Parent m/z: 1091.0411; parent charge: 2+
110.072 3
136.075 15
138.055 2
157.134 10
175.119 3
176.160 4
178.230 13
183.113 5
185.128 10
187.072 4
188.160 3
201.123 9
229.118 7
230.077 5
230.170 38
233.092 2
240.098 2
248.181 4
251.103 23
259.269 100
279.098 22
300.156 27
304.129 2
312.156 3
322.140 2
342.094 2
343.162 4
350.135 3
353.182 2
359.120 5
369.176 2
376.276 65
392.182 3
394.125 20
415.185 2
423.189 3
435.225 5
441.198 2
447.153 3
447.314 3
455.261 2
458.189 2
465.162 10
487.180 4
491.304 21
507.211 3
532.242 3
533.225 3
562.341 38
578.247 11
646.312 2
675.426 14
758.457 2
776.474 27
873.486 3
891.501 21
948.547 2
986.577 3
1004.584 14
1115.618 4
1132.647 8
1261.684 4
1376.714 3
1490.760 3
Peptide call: LADYDINDEQLDTIADK[+229.1629]
Posterior probability: 0.99
Modifications: a TMT 6/10/11-plex tag on K17
Elemental formula: C91[13C]4H150N21[15N]O36
Precursor mass error: -0.5 ppm
Matched intensity: 71%
Bond coverage: 14 of 16
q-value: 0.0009
Source protein: Probable NADH-dependent butanol dehydrogenase 1 (yugJ, O05239)
Protein positions: 345-361
Organism: Bacillus subtilis
Precursor neutral mass: 2180.068 Da
Stretches of unproven order: L1-A2, Y4-D5
Assigned peaks: 136.08 Y immonium, 157.13 a2, 185.13 b2, 187.07 int(AD), 201.12 int(DI-CO), 229.12 int(DI), 230.08 int(ND), 230.17 whole tag, 251.10 int(DY-CO), 279.10 int(DY), 300.16 b3, 343.16 int(DIN), 350.14 int(ADY), 359.12 int(NDE), 376.28 y1, 392.18 int(YDI), 394.13 int(DYD), 458.19 int(DIND), 465.16 int(ADYD), 487.18 int(NDEQ), 491.30 y2, 507.21 int(DYDI), 562.34 y3, 578.25 b5, 675.43 y4, 758.46 y5-H2O, 776.47 y5, 873.49 y6-H2O, 891.50 y6, 986.58 y7-H2O, 1004.58 y7, 1115.62 y8-NH3, 1132.65 y8, 1261.68 y9, 1376.71 y10, 1490.76 y11

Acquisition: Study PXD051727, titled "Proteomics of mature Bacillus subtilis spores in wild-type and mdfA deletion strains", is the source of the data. This sample is of Bacillus subtilis PY79 origin. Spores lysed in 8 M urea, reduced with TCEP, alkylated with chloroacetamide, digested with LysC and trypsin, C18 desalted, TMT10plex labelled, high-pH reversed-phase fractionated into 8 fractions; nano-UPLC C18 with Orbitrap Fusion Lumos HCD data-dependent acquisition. Conditions of this sample: strain: PY79; material: mature spores; extract: high pH reversed-phase peptide fraction; fraction: 1. Proteins were subjected to digestion with trypsin.